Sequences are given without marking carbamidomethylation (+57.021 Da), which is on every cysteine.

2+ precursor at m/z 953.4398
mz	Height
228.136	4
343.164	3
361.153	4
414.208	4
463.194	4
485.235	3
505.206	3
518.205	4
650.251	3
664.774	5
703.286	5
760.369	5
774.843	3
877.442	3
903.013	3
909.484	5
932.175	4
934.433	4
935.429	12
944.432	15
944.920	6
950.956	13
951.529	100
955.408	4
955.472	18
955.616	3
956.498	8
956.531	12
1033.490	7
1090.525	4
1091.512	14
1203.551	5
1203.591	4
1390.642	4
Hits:
1) LNGSESDIGSWGHEYVR: high
Mods: none; Elemental formula: C82H120N24O29; Monoisotopic mass: 1904.8653 Da; Precursor mass error: -0.1 ppm; Intensity explained: 18%; Cleavages seen: 6 of 16; Measured neutral mass: 1904.865 Da; Stretches of unproven order: L1-N2, G3-D7, S10-W11, H13-R17
Marked peaks: 944.432 = precursor-H2O++; 1033.490 = y8; 944.920 = precursor-NH3++; 760.369 = y6; 703.286 = b7; 1203.551 = b12; 1090.525 = y9; 1203.591 = y10; 228.136 = b2

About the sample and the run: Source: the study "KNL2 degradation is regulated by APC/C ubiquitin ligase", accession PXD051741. The sample originates from Arabidopsis thaliana. Proteins were subjected to digestion with trypsin. The mass spectrometer was maXis.